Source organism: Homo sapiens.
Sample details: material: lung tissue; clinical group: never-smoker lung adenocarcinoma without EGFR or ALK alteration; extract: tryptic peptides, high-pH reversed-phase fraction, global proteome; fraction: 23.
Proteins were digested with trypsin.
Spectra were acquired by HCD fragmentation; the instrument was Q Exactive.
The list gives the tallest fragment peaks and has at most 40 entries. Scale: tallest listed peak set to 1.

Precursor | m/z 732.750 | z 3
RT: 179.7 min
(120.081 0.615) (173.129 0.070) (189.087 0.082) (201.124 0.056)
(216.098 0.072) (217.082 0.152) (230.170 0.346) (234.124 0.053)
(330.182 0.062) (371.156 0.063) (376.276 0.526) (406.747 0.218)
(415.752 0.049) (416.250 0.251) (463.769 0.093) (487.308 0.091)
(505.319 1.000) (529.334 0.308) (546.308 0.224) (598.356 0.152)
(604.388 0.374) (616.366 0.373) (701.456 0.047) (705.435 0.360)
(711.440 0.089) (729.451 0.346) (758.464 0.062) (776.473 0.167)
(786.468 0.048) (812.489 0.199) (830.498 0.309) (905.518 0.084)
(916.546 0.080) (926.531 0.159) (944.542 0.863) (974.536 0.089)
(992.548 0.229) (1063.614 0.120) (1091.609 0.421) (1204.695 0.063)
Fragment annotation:
| m/z | ion |
|---|---|
| 505.319 | y2 |
| 944.542 | b6 |
| 120.081 | imm F |
| 376.276 | y1 |
| 1091.609 | b7 |
| 604.388 | y3 |
| 616.366 | b3 |
| 705.435 | y4 |
| 230.170 | intact tag |
| 729.451 | b4 |
| 830.498 | b5 |
| 529.334 | b2 |
| 416.250 | b1 |
| 992.548 | y7 |
| 812.489 | b5-H2O |
| 776.473 | y5 |
| 926.531 | b6-H2O |
| 598.356 | b3-H2O |
| 217.082 | internal SE |
| 1063.614 | a7 |
| 487.308 | y2-H2O |
| 974.536 | y7-H2O |
| 711.440 | b4-H2O |
| 905.518 | y6 |
| 189.087 | internal SE-CO |
| 916.546 | a6 |
| 216.098 | internal TN |
| 173.129 | internal IS-CO |
| 1204.695 | b8 |
| 758.464 | y5-H2O |
| 201.124 | internal IS |
| 701.456 | a4 |
Match: (tmt)-WISLTNFISEATVEK(tmt), 99%
Explained intensity: 91%; Backbone bonds with an ion: 14 of 14; Neutral mass: 2195.228 Da; Residues whose order the peaks leave open: none